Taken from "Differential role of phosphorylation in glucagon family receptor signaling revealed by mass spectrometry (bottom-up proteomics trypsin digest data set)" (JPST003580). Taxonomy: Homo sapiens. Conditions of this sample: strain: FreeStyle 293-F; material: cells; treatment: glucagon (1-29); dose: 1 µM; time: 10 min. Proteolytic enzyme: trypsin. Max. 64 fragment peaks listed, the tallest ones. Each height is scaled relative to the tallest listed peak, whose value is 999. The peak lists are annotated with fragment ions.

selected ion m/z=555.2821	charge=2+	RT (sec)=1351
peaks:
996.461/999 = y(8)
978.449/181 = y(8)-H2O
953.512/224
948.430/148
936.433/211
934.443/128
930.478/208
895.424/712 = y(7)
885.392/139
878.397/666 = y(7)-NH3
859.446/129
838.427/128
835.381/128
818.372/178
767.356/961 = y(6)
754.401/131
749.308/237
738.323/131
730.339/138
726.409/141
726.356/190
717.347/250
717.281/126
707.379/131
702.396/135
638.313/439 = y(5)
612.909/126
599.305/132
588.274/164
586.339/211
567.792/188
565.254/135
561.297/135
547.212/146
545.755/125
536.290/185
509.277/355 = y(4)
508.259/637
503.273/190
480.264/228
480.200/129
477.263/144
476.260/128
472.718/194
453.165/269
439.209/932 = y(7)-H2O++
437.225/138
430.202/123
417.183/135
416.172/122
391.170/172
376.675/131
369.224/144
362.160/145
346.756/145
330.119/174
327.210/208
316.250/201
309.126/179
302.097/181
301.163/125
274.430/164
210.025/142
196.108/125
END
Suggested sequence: LTQEETNFK
Conf.: almost certain
Alternative assignments: nothing close
PTMs: none | Theoretical neutral mass: 1108.5401 Da | Matched intensity: 36% | Protein match: Structural maintenance of chromosomes protein 4 (SMC4, Q9NTJ3) | Order not shown by the fragments: T6-K9